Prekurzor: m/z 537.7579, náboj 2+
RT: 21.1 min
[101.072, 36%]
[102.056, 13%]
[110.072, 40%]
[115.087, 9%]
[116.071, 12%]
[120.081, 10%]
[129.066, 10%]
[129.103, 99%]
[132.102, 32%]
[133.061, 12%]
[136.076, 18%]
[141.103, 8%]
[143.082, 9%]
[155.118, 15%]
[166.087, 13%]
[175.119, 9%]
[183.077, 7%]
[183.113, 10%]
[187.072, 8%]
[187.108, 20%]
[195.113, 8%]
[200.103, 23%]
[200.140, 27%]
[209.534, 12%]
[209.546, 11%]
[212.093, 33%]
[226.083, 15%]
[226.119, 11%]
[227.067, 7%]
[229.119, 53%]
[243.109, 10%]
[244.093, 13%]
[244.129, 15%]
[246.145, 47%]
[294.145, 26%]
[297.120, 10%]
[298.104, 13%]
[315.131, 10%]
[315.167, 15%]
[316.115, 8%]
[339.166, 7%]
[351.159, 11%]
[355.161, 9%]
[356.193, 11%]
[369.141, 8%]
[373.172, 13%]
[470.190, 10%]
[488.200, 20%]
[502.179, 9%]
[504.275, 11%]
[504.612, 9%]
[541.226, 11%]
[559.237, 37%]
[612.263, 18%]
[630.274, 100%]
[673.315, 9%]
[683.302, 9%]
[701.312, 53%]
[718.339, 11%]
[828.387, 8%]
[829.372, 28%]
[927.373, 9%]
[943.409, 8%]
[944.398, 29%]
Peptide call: KDEDAAAQNI
Confidence: confident, 99%
Monoisotopic mass: 1073.4989 Da; Error: +2.2 ppm; Explained intensity: 53%; Bond coverage: 8 of 9; Observed mass: 1073.501 Da
Fragment annotation:
[101.072, 36%] imm Q
[102.056, 13%] imm E
[110.072, 40%] ?
[115.087, 9%] int AA-CO
[116.071, 12%] ?
[120.081, 10%] ?
[129.066, 10%] ?
[129.103, 99%] ?
[132.102, 32%] y1
[133.061, 12%] ?
[136.076, 18%] ?
[141.103, 8%] ?
[143.082, 9%] int AA
[155.118, 15%] ?
[166.087, 13%] ?
[175.119, 9%] ?
[183.077, 7%] ?
[183.113, 10%] ?
[187.072, 8%] int DA
[187.108, 20%] ?
[195.113, 8%] ?
[200.103, 23%] int AQ
[200.140, 27%] ?
[209.534, 12%] ?
[209.546, 11%] ?
[212.093, 33%] ?
[226.083, 15%] ?
[226.119, 11%] b2-H2O
[227.067, 7%] ?
[229.119, 53%] y2-NH3
[243.109, 10%] int QN
[244.093, 13%] ?
[244.129, 15%] b2
[246.145, 47%] y2
[294.145, 26%] ?
[297.120, 10%] ?
[298.104, 13%] int EDA-H2O
[315.131, 10%] ?
[315.167, 15%] ?
[316.115, 8%] int EDA
[339.166, 7%] ?
[351.159, 11%] b7++
[355.161, 9%] b3-H2O
[356.193, 11%] y3-H2O
[369.141, 8%] ?
[373.172, 13%] b3
[470.190, 10%] b4-H2O
[488.200, 20%] b4
[502.179, 9%] ?
[504.275, 11%] ?
[504.612, 9%] ?
[541.226, 11%] b5-H2O
[559.237, 37%] b5
[612.263, 18%] b6-H2O
[630.274, 100%] b6
[673.315, 9%] a7
[683.302, 9%] b7-H2O
[701.312, 53%] b7
[718.339, 11%] ?
[828.387, 8%] ?
[829.372, 28%] b8
[927.373, 9%] ?
[943.409, 8%] b9
[944.398, 29%] ?

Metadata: The specimen is from Macrostomum lignano. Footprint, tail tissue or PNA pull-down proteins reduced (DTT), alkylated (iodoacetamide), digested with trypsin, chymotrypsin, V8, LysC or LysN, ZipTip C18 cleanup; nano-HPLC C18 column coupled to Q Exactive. Sample conditions: strain: DV1; material: tail tissue; extract: deglycosylated. Digested with Lys-N. Instrument: Q Exactive (fragmentation by HCD).